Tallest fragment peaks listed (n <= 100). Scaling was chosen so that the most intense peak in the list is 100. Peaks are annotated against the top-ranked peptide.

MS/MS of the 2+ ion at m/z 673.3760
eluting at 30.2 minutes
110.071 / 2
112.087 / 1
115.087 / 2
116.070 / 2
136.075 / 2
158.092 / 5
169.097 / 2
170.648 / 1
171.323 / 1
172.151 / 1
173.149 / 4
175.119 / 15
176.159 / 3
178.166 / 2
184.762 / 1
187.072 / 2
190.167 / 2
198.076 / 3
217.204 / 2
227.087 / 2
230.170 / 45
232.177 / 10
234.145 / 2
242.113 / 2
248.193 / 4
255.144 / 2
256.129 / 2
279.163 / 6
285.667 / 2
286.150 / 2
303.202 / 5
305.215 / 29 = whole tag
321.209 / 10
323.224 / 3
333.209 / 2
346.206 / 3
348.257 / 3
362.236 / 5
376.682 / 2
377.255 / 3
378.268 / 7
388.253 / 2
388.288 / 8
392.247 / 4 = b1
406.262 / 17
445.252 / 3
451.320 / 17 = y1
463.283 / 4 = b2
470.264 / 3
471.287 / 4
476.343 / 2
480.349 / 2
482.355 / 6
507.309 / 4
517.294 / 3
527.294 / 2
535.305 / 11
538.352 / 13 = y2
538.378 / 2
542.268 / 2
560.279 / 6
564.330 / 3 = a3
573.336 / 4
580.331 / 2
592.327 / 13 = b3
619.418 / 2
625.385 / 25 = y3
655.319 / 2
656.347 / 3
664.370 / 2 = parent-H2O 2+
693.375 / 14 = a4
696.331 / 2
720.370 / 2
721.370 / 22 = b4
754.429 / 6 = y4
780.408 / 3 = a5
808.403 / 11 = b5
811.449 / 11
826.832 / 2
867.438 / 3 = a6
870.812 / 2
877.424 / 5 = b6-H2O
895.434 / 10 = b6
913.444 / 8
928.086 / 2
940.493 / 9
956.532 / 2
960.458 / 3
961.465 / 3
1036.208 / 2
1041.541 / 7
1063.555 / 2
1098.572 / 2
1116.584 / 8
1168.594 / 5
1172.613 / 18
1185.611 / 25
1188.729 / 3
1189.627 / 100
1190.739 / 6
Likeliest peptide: (+304.21)-SAEESSK(+304.21)
Match confidence: almost certain, 99%
Molecular formula: C44[13C]14H98N10[15N]4O21; Theoretical neutral mass: 1344.7382 Da; Intensity explained: 27%; Source protein: Protein ELYS (Ahctf1, Q8CJF7); Position in protein: 2029-2035; Observed mass: 1344.737 Da

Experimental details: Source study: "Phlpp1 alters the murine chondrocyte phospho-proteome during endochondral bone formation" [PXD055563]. The biological material was derived from Mus musculus. Sample conditions: material: chondrocytes; extract: total protein (unenriched); fraction: 07. For digestion, trypsin was used. Data were collected on Orbitrap Fusion Lumos.